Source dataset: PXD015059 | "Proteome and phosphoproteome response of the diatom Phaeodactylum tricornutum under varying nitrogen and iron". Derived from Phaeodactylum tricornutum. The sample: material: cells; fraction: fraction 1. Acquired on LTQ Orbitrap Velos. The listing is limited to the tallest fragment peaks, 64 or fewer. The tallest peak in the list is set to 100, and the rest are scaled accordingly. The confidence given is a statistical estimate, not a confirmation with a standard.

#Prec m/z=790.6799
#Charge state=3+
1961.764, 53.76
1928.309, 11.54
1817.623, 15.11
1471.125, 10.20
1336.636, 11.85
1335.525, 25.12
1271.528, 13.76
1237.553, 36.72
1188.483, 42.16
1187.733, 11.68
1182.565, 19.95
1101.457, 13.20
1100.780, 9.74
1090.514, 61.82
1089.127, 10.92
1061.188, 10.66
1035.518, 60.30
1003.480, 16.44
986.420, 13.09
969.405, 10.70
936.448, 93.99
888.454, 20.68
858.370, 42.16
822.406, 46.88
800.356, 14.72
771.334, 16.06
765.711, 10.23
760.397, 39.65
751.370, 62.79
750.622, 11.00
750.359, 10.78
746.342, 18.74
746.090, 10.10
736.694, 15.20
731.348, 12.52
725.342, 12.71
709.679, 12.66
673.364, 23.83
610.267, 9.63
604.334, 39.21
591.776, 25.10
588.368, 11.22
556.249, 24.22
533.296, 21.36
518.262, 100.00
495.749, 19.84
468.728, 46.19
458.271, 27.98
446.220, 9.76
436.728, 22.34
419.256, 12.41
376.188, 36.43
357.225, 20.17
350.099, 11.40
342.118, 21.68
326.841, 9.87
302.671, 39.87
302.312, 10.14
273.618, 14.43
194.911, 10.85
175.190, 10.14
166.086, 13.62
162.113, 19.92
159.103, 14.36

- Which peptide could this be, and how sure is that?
  - [+304.2054]-NNAM[+15.9949]ANVM[+15.9949]SDQSSQTLS[+79.9663]R [98%]

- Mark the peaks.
  y2 at 342.118, y4 at 556.249, y6 at 771.334, y7 at 858.370, y8 at 986.420, y9 at 1101.457, y10 at 1188.483, y11 at 1335.525, b1 at 419.256, b2 at 533.296, b3 at 604.334, b4 at 751.370, b5 at 822.406, b6 at 936.448, b7 at 1035.518, b8 at 1182.565, y3-98 at 357.225, y4-98 at 458.271, y6-98 at 673.364, y7-98 at 760.397, y8-98 at 888.454, y8-17 at 969.405, y9-98 at 1003.480, y10-98 at 1090.514, y11-98 at 1237.553, y11-64 at 1271.528, internal M[+15.9949]SD at 350.099

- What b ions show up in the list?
  b1, b2, b3, b4, b5, b6, b7 and b8.

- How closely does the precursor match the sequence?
  We calculate m/z 790.6838, so the error is -4.9 ppm.

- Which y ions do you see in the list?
  y2, y4, y6, y7, y8, y9, y10 and y11.

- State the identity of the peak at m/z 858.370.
  The peak at m/z 858.370 is the ion y7, which here means the last 7 residues (SSQTLSR), charge 1+.